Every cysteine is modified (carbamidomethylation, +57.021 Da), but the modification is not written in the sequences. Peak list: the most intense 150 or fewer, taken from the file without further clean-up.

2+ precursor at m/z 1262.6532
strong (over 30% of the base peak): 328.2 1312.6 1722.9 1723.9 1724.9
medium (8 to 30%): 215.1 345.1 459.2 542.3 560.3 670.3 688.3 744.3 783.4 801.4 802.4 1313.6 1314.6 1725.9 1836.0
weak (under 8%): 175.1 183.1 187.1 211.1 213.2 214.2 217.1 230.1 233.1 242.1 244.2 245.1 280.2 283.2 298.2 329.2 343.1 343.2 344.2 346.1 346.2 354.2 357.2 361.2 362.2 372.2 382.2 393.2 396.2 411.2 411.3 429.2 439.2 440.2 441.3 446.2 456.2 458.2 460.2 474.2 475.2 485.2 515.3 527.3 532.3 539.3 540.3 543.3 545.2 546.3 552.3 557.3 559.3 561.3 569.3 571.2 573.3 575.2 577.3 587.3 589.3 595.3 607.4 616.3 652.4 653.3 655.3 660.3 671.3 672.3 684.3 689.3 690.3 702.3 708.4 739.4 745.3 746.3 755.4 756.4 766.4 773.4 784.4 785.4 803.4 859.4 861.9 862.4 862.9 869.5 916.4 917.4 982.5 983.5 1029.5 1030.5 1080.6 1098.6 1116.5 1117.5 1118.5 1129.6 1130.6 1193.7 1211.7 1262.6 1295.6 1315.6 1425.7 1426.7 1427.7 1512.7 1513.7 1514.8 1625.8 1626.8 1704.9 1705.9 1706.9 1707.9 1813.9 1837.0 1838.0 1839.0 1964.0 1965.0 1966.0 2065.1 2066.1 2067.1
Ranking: unassigned

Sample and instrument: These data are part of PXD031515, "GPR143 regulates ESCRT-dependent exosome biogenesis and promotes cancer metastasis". The sample was prepared from Homo sapiens. The spectra were recorded on Q Exactive. Fragment masses are of low resolution, good to about 0.5 m/z.